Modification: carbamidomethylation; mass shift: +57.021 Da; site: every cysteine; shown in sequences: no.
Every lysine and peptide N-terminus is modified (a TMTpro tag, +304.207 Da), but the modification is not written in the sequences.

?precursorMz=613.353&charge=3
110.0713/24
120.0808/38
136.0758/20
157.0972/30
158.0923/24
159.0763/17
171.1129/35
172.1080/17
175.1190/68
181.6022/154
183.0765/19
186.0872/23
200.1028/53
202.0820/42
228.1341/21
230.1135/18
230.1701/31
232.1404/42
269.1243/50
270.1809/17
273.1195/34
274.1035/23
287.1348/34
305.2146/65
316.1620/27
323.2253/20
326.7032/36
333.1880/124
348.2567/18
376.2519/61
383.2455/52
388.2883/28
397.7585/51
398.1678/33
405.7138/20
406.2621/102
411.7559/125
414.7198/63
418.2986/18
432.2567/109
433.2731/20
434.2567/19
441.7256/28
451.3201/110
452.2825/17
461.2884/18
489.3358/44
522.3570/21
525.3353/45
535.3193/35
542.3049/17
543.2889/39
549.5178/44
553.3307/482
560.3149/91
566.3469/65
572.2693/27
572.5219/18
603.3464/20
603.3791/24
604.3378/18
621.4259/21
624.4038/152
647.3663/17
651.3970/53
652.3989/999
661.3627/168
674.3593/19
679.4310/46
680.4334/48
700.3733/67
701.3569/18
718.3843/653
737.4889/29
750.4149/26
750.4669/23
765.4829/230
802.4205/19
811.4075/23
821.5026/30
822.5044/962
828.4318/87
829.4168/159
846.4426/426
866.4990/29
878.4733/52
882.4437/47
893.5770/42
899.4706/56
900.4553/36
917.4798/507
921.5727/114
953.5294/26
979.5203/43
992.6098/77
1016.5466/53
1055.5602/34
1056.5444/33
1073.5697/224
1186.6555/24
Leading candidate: TFVIGVAQGTQVTGR [firm, 99%]
Calculated mass: 1837.0382 Da
Share of listed intensity explained: 79%
Protein's organism: Mus musculus
Measured neutral mass: 1837.037 Da
Order taken from the database: none
Annotated peaks: 652.3989 -> b3 | 822.5044 -> b5 | 718.3843 -> y7 | 917.4798 -> y9 | 553.3307 -> b2 | 846.4426 -> y8 | 765.4829 -> b4 | 1073.5697 -> y11 | 661.3627 -> y6 | 829.4168 -> y8-NH3 | 624.4038 -> a3 | 333.1880 -> y3 | 921.5727 -> b6 | 432.2567 -> y4 | 406.2621 -> b1 | 560.3149 -> y5 | 828.4318 -> y8-H2O | 992.6098 -> b7 | 175.1190 -> y1 | 700.3733 -> y7-H2O | 305.2146 -> cleaved tag | 414.7198 -> y8-H2O(2+) | 899.4706 -> y9-H2O | 200.1028 -> internal AQ | 1016.5466 -> y10 | 269.1243 -> internal QGT-H2O | 525.3353 -> a2 | 893.5770 -> a6 | 232.1404 -> y2 | 543.2889 -> y5-NH3 | 120.0808 -> imm(F) | 900.4553 -> y9-NH3 | 171.1129 -> internal IG | 535.3193 -> b2-H2O | 1055.5602 -> y11-H2O | 287.1348 -> internal QGT | 1056.5444 -> y11-NH3 | 157.0972 -> internal GV | 737.4889 -> a4 | 316.1620 -> y3-NH3 | 158.0923 -> y1-NH3 | 1186.6555 -> y12 | 186.0872 -> internal QG | 228.1341 -> internal QV | 230.1135 -> internal TQ | 701.3569 -> y7-NH3 | 270.1809 -> internal VIG | 172.1080 -> internal AQ-CO | 159.0763 -> internal GT | 542.3049 -> y5-H2O

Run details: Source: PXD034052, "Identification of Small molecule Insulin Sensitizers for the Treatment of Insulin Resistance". Organism of origin: Mus musculus. Sample details: multiplex: pooled TMTpro-16plex channels of mixed experimental conditions. Cleaved with trypsin. Acquisition: HCD on Orbitrap Eclipse.